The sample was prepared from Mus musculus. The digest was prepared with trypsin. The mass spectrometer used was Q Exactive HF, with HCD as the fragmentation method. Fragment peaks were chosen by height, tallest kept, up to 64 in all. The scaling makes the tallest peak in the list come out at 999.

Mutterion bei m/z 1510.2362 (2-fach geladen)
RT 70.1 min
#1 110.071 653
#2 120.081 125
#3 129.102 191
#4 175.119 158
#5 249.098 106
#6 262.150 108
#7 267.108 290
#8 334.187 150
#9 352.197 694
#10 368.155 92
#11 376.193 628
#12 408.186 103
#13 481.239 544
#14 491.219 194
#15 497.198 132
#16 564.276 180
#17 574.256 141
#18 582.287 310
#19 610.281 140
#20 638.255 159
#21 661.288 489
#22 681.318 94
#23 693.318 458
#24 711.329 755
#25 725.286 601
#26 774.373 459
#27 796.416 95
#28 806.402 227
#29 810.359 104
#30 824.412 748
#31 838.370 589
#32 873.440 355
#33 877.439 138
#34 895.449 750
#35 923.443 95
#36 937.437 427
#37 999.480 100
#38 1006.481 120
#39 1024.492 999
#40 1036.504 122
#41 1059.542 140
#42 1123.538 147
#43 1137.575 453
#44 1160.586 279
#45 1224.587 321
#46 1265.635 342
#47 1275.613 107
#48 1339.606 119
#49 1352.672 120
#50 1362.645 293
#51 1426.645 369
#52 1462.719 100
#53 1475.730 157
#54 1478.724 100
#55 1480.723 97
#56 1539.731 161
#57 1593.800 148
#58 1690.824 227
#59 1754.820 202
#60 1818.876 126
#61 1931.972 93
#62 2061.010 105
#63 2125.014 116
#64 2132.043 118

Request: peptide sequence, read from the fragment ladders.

For precursor m/z 1510.2362 and charge 2+: neutral mass 3018.458 Da.

y ladder, starting at 19.018 for water plus a proton, read from the C-terminus:
y1 175.119: +156.101 = R
y2 262.150: +87.031 = S
y3 376.193: +114.043 = N
y4 491.219: +115.026 = D
y5 638.255: +147.036 = M(+15.99)
y6 725.286: +87.031 = S
y7 838.370: +113.084 = L/I
y8 937.437: +99.067 = V
y9 1036.504: +99.067 = V
y10 1123.538: +87.034 = S
y11 1224.587: +101.049 = T
y12 1339.606: +115.019 = D
y13 1426.645: +87.039 = S
y14 1539.731: +113.086 = L/I
y16 1754.820: +215.089 = perhaps N + T, or Q + S (order unknown)
y? 2125.014: +370.194 = a stretch that the mass alone does not identify
Between the last y ion and the whole peptide (MH+): 894.45 = a stretch that the mass alone does not identify

b ladder as read from the N-terminus, with a proton (1.007) as the base:
b? 352.197: +351.190 = a stretch that the mass alone does not identify
b? 481.239: +129.042 = E
b? 582.287: +101.048 = T
b? 711.329: +129.042 = E
b? 824.412: +113.083 = L/I
b? 895.449: +71.037 = A
b? 1024.492: +129.043 = E
b? 1137.575: +113.083 = L/I
b? 1265.635: +128.060 = Q
b? 1352.672: +87.037 = S
b? 1480.723: +128.051 = Q
b? 1593.800: +113.077 = L/I

Sequence with mass gaps: [gap 351.190]ETELAELQSQLSDTSVVLSM[Oxidation]DNSR. Any L could be I.

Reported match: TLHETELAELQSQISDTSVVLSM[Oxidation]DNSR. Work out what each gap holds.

351.190 Da is TLH, whose residues add up to 351.191.
The whole peptide comes to 3018.445 Da, against 3018.458 measured.

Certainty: high, 99%
Marked peaks: immonium H = 110.071; y1 = 175.119; internal HE-H2O = 249.098; y2 = 262.150; internal HE = 267.108; b3-H2O = 334.187; b3 = 352.197; internal HET = 368.155; y3 = 376.193; b4 = 481.239; y4 = 491.219; internal HETE = 497.198; b5-H2O = 564.276; y5-CH4SO = 574.256; b5 = 582.287; y5 = 638.255; y6-CH4SO = 661.288; b6-H2O = 693.318; b6 = 711.329; y6 = 725.286; y7-CH4SO = 774.373; a7 = 796.416; b7-H2O = 806.402; b7 = 824.412; y7 = 838.370; y8-CH4SO = 873.440; b8-H2O = 877.439; b8 = 895.449; y8 = 937.437; b9-H2O = 1006.481; b9 = 1024.492; y9 = 1036.504; y10-CH4SO = 1059.542; y10 = 1123.538; b10 = 1137.575; y11-CH4SO = 1160.586; y11 = 1224.587; b11 = 1265.635; y12-CH4SO = 1275.613; y12 = 1339.606; b12 = 1352.672; y13-CH4SO = 1362.645; y13 = 1426.645; b13-H2O = 1462.719; y14-CH4SO = 1475.730; b13 = 1480.723; y14 = 1539.731; b14 = 1593.800; y16-CH4SO = 1690.824; y16 = 1754.820; y17-CH4SO = 1818.876; y18-CH4SO = 1931.972; y19-CH4SO = 2061.010; y19 = 2125.014; y20-CH4SO = 2132.043